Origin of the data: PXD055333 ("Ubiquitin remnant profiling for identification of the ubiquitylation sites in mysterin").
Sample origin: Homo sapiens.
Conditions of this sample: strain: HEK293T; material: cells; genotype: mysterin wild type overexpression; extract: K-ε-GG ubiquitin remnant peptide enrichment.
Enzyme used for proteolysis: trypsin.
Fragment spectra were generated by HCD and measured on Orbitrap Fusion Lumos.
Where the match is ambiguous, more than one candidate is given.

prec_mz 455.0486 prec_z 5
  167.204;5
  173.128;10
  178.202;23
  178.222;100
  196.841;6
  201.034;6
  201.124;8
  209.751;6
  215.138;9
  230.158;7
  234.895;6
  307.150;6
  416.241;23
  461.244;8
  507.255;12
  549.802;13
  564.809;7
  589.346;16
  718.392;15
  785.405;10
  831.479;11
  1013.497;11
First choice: LEK(gg)HYLDINTVLEKWQK (0.90)
Modifications: a diglycine remnant of ubiquitin on K3
Elemental formula: C104H163N27O30
Calculated monoisotopic mass: 2270.2059 Da
Precursor mass error: +0.3 ppm
Cleavages seen: 6 of 16
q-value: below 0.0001
Taxon: Homo sapiens
Measured neutral mass: 2270.207 Da
Residues the ladder does not order: L1-Y5, L6-D7, I8-V11, W15-K17
Identified fragments:
461.244: y_3
589.346: y_4
718.392: y_5
831.479: y_6
416.241: y_6²⁺
785.405: b_5
1013.497: b_7
507.255: b_7²⁺
564.809: y_9-NH3²⁺
215.138: a_2